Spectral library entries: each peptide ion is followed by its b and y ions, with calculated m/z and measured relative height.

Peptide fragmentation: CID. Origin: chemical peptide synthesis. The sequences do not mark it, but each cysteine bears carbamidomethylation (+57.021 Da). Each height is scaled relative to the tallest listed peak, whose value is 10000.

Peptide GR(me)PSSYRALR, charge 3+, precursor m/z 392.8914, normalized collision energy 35
114.576:200 "b2++"
175.119:1100 "y1"
228.146:500 "b2"
250.135:700 "b5++"
258.174:100 "y4++"
288.203:500 "y2"
325.198:100 "b3"
331.666:700 "b6++"
339.706:200 "y5++"
359.240:1899 "y3"
383.222:2000 "y6++"
409.717:1801 "b7++"
412.230:400 "b4"
426.738:500 "y7++"
445.236:1000 "b8++"
475.264:10000 "y8++"
499.262:1700 "b5"
501.778:1700 "b9++"
515.341:200 "y4"
662.326:500 "b6"

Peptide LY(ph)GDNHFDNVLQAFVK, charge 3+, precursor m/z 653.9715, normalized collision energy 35
197.128:200 "y3++"
246.181:800 "y2"
353.218:200 "y6++"
357.121:3701 "b2"
390.639:2800 "b6++"
393.250:1100 "y3"
402.753:400 "y7++"
414.142:300 "b3"
459.774:400 "y8++"
464.287:3701 "y4"
517.287:1000 "y9++"
521.687:6899 "b8++"
529.169:3401 "b4"
578.708:5298 "b9++"
590.822:5400 "y10++"
592.345:5801 "y5"
628.243:10000 "b10++"
643.212:2400 "b5"
659.351:400 "y11++"
684.785:900 "b11++"
705.429:9399 "y6"
716.373:3799 "y12++"
748.814:1600 "b12++"
773.886:700 "y13++"
780.271:3301 "b6"
784.332:3601 "b13++"
802.397:7402 "y14++"
804.498:2100 "y7"
857.867:1801 "b14++"
907.401:1300 "b15++"
918.541:3101 "y8"
923.912:5698 "y15++"
927.340:500 "b7"
1033.568:5098 "y9"
1042.367:500 "b8"
1156.410:1100 "b9"
1180.636:1600 "y10"
1255.478:700 "b10"
1368.562:200 "b11"

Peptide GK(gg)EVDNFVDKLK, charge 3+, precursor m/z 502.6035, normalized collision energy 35
147.113:294 "y1"
194.650:588 "y3++"
260.197:1176 "y2"
300.167:1470 "b2"
301.697:1176 "y5++"
322.156:1764 "b5++"
375.231:1176 "y6++"
379.177:294 "b6++"
388.292:2353 "y3"
429.209:1470 "b3"
432.253:8528 "y7++"
452.712:1764 "b7++"
489.766:3823 "y8++"
528.278:588 "b4"
539.301:3528 "y9++"
559.759:588 "b9++"
602.387:5585 "y5"
603.822:10000 "y10++"
623.807:882 "b10++"
643.305:3234 "b5"
680.349:1176 "b11++"
724.891:882 "y11++"
749.456:882 "y6"
757.348:1470 "b6"
904.416:1176 "b7"
1118.511:294 "b9"

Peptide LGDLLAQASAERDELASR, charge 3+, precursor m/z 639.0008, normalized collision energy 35
286.140:800 "b3"
399.224:700 "b4"
423.725:200 "y7++"
446.272:200 "y4"
488.246:300 "y8++"
512.308:1300 "b5"
523.765:1000 "y9++"
567.281:1100 "y10++"
575.315:300 "y5"
583.345:800 "b6"
602.799:1500 "y11++"
613.330:300 "b12++"
666.829:2700 "y12++"
670.844:200 "b13++"
690.342:200 "y6"
702.347:10000 "y13++"
711.404:400 "b7"
735.365:300 "b14++"
758.889:6099 "y14++"
782.441:300 "b8"
791.907:200 "b15++"
815.431:1400 "y15++"
827.426:500 "b16++"
869.473:300 "b9"
870.942:200 "b17++"
872.945:7598 "y16++"
901.456:2100 "y17++"

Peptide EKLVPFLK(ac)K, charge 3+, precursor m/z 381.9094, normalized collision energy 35
215.655:600 "y3++"
235.652:100 "b4++"
284.179:300 "b5++"
317.218:1000 "y2"
337.715:10000 "y5++"
357.713:500 "b6++"
414.255:200 "b7++"
430.302:4700 "y3"
470.297:800 "b4"
499.308:100 "b8++"
577.371:1700 "y4"
674.424:700 "y5"

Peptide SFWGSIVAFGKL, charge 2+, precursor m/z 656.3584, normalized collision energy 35
235.108:800 "b2"
260.197:800 "y2"
317.218:3401 "y3"
317.700:500 "y6++"
421.187:1200 "b3"
446.269:100 "y9++"
464.287:4399 "y4"
478.208:1100 "b4"
535.324:5601 "y5"
539.308:10000 "y10++"
565.241:1000 "b5"
590.811:4299 "b11++"
612.842:600 "y11++"
634.392:4399 "y6"
678.325:2900 "b6"
747.476:1400 "y7"
777.393:4800 "b7"
834.508:1801 "y8"
848.430:3201 "b8"
891.530:5298 "y9"
995.499:4199 "b9"
1052.520:1700 "b10"
1077.609:5698 "y10"
1180.615:1700 "b11"

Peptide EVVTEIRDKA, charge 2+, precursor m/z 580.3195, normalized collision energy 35
218.150:1081 "y2"
229.118:2433 "b2"
328.187:811 "b3"
333.177:540 "y3"
366.206:540 "y6++"
416.730:3513 "y7++"
429.234:540 "b4"
466.264:10000 "y8++"
471.748:270 "b8++"
489.278:3242 "y4"
515.798:1892 "y9++"
535.796:2974 "b9++"
558.277:1621 "b5"
602.362:5405 "y5"
671.361:270 "b6"
731.405:4055 "y6"
827.462:811 "b7"
832.452:9458 "y7"
931.521:4595 "y8"
942.489:2703 "b8"